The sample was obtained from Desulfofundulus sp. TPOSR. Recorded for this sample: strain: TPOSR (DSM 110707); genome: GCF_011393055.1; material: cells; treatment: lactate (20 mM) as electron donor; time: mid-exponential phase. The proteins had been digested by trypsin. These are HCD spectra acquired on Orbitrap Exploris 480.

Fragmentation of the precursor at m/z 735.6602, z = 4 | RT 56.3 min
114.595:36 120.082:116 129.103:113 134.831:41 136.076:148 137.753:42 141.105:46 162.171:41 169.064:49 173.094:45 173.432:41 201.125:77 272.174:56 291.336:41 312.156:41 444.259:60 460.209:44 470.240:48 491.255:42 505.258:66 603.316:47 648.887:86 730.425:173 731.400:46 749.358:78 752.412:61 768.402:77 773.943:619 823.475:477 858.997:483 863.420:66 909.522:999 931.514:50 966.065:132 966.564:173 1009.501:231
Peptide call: LFKEAYEGAITAVSYAEILLNQAIRR (prob. 90%)
Modifications: none
Molecular formula: C134H215N35O39
Monoisotopic mass: 2938.5916 Da
Error: +6.8 ppm
Matched intensity: 79%
Cleavages seen: 8 of 25
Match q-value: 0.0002
Protein match: CO-methylating acetyl-CoA synthase (SAMN02745219_00980, A0A1M6DN89)
Precursor neutral mass: 2938.612 Da
Residues the ladder does not order: L1-Y6, E7-A9, A16-R26
Annotated peaks: y16(2+) at 909.52 | y13(2+) at 773.94 | y15(2+) at 859.00 | y14(2+) at 823.48 | b9 at 1009.50 | y17(2+) M+1 at 966.56 | y12(2+) at 730.43 | immonium Y at 136.08 | y17(2+) at 966.07 | immonium F at 120.08 | y11(2+) at 648.89 | b7-18 at 863.42 | b9(2+) at 505.26 | b6 at 752.41 | b11-18(2+) at 603.32 | prec-17(4+) at 731.40 | internal TA at 173.09